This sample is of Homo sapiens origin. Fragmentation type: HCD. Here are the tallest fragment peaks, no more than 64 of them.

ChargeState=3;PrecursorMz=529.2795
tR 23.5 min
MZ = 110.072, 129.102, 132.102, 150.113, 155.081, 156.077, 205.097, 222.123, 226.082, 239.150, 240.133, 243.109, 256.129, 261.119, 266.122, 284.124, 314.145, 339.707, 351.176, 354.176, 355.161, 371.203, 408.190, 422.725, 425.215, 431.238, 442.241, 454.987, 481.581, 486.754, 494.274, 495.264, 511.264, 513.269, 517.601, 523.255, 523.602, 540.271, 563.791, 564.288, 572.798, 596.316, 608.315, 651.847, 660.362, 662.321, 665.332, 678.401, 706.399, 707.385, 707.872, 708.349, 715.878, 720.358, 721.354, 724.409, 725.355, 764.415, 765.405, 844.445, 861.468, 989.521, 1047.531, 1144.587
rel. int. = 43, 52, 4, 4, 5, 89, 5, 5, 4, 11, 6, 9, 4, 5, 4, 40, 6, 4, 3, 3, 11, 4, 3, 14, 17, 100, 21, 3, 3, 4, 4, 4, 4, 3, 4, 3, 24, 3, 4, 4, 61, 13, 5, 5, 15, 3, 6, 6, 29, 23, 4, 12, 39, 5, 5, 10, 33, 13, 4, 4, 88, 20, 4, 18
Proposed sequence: KQNAPGEPGGRPLQH, probability 0.99
Cleavages seen: 10 of 14
Observed mass: 1584.817 Da
Residues whose order the peaks leave open: K1-Q2, G9-R11, P12-L13
Annotated peaks:
110.072: imm H
155.081: internal-PG
156.077: y1
239.150: b2-H2O
240.133: b2-NH3
243.109: internal-QN
266.122: y2-H2O
284.124: internal-PGE
314.145: internal-QNA
354.176: b3-NH3
355.161: internal-APGE
371.203: b3
422.725: y8-NH3++
425.215: b4-NH3
431.238: y8++
442.241: b4
486.754: y9-H2O++
494.274: y4
523.602: parent-NH3+++
563.791: y11-H2O++
564.288: y11-NH3++
572.798: y11++
596.316: b6
608.315: y12++
651.847: b13++
665.332: y13++
715.878: b14++
720.358: y14-H2O++
725.355: b7
764.415: y7
844.445: y8-NH3
861.468: y8
1047.531: y10
1144.587: y11